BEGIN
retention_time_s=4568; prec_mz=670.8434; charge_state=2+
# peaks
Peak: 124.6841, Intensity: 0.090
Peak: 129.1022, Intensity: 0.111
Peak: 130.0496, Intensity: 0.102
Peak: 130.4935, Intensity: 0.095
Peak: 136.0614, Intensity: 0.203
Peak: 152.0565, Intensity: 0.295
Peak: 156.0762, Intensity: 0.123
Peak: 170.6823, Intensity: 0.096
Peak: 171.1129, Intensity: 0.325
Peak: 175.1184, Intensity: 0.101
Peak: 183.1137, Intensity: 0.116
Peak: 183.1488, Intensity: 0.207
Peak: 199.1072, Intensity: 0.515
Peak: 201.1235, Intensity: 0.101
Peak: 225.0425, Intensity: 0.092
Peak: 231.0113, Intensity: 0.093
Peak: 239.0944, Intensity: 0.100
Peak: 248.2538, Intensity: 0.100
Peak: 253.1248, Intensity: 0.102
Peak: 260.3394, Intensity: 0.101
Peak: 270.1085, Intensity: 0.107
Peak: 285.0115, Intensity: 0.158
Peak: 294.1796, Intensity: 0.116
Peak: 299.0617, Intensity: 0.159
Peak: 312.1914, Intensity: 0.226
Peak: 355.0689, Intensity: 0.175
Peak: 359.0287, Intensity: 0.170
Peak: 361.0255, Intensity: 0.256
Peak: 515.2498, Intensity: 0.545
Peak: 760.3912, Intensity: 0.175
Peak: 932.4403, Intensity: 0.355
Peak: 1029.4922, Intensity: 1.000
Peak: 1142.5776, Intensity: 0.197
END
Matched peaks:
175.1184 y1 +R
760.3912 y6
932.4403 y8 +GD
1029.4922 y9 +P
515.2498 y9++
1142.5776 y10 +L
199.1072 b2 +TP
312.1914 b3 +L
294.1796 b3-H2O
171.1129 a2
270.1085 int. PGD
Leading candidate: TPLPGDSEQQLR
Probability: 90%
Calculated mass: 1339.6732 Da
Matched intensity: 55%
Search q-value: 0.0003
Termini: one end was not made by the enzyme
Order not fixed by the main ion series: T1-P2, G5-D6, S7-L11

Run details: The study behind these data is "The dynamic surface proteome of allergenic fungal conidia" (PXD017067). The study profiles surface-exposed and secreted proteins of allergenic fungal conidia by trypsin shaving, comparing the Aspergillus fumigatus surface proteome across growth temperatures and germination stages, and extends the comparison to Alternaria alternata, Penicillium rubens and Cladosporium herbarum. Sample details: strain: CEA10; material: resting conidia. The peptides result from digestion with trypsin. Spectra from Q Exactive.